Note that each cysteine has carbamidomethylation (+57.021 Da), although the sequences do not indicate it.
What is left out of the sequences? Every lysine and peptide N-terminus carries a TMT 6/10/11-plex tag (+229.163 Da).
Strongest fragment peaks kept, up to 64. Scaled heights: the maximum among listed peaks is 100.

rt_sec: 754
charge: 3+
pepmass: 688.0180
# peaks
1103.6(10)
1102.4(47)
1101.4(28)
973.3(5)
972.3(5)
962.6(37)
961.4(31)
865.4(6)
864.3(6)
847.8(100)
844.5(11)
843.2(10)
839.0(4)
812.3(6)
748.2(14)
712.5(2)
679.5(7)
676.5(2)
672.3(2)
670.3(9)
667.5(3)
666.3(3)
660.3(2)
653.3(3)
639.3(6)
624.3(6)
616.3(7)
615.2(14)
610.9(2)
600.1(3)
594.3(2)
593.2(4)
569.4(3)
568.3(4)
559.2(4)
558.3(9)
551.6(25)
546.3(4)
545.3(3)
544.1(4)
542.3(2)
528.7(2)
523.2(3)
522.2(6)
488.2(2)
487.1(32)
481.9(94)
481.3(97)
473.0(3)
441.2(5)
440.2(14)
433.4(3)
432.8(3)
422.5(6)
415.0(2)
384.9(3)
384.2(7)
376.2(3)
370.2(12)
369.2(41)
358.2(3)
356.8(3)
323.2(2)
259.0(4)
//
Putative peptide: AWAGPMEEPPQAQAPPR 99%
Calculated mass: 2061.0305 Da | Mass error: +0.8 ppm | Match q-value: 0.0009 | From protein: Drebrin (DBN1, Q16643) | Protein positions: 396-412 | Species: Homo sapiens | Neutral mass: 2061.032 Da | Stretches of unproven order: A1-W2, P5-M6, P10-A12, P15-R17
Peaks accounted for:
847.8 → b14^2+
481.3 → y9^2+
369.2 → y3
487.1 → b2
961.4 → y9
1101.4 → b8
551.6 → b8^2+
748.2 → b12^2+
440.2 → y4
615.2 → b4
370.2 → y3 13C
843.2 → b6
558.3 → b3
616.3 → b4 13C
864.3 → y8
441.2 → y4 13C
972.3 → b7
568.3 → y5
559.2 → b3 13C
432.8 → y8^2+
488.2 → b2 13C

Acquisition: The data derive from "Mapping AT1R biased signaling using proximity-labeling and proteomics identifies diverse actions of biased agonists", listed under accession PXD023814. The origin of the sample is Homo sapiens. The study maps proteins near the angiotensin II type 1 receptor (AT1R) after stimulation with six ligands of different bias (full agonist, partial agonist, G protein-biased and beta-arrestin-biased agonists) at 90 s, 10 min and 60 min, using APEX peroxidase proximity labeling in receptor-overexpressing cells. Biotinylated proteins were enriched and quantified by multiplexed TMT proteomics, with four independent experiments per time point. Sample conditions: material: cells (streptavidin-enriched proximity-labeled proteins); genotype: doxycycline-inducible AT1R-APEX overexpression; extract: biotin-streptavidin enrichment; method: TMT multiplexed labeling, Orbitrap. For digestion, trypsin was used. Which fragmentation method? CID. The fragment scans are low resolution (about ±0.5 m/z).